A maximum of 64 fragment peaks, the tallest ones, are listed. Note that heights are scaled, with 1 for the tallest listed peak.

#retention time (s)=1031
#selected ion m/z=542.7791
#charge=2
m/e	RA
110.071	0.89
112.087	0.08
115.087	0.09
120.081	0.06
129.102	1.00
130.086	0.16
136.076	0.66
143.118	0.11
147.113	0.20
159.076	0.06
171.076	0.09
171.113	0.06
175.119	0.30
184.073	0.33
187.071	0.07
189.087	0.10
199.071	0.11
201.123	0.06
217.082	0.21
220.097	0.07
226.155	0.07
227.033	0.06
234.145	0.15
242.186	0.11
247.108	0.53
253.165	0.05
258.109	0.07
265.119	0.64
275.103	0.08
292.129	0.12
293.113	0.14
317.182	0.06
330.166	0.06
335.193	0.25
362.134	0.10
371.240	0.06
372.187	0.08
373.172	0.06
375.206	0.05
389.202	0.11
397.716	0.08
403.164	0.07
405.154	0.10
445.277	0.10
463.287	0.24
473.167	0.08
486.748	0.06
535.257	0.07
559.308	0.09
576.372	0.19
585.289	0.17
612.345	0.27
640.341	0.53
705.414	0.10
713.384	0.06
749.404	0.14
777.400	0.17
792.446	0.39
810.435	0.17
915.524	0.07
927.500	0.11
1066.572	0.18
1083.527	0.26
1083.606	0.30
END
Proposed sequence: EYSEIKTSK - 99%
Matched intensity: 39%
Bond coverage: 7 of 8
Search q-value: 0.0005
Source protein: Sialic acid-binding Ig-like lectin 5 (SIGLEC5, O15389)
Measured neutral mass: 1083.544 Da
Peaks accounted for:
129.102,y1-H2O
130.086,y1-NH3
136.076,imm Y
147.113,y1
234.145,y2
265.119,a2
275.103,b2-H2O
293.113,b2
317.182,y3-H2O
330.166,int SEI
335.193,y3
362.134,b3-H2O
445.277,y4-H2O
463.287,y4
576.372,y5
705.414,y6
792.446,y7

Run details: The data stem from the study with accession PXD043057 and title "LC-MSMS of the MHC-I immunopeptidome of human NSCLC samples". Sample species: Homo sapiens. Experimental condition: material: lung tumor tissue; clinical group: non-small cell lung carcinoma; extract: MHC class I immunoprecipitation (W6/32), eluted peptides. Proteolytic digestion was not part of the sample preparation. The instrument used was orbitrap.